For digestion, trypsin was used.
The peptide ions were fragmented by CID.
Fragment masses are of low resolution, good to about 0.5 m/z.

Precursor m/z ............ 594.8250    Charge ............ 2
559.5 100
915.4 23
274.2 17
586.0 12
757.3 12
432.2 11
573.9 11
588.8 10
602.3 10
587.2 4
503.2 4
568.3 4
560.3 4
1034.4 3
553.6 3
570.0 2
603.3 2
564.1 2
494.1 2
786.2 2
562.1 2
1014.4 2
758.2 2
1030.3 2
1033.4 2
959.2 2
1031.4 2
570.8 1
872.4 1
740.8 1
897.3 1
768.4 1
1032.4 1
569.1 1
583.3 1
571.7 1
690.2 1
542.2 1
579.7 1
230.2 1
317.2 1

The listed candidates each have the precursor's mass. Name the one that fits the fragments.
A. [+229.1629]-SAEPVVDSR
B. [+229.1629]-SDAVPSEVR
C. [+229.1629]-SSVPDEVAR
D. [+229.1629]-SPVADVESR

Answer: B

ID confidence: secure
Explained peaks:
* 274.2 = y(2)
* 432.2 = b(2)
* 503.2 = b(3)
* 586.0 = parent-H2O^2
* 602.3 = b(4)
* 603.3 = b(4) isotope
* 757.3 = y(7)
* 758.2 = y(7) isotope
* 786.2 = b(6)
* 915.4 = b(7)
* 1014.4 = b(8)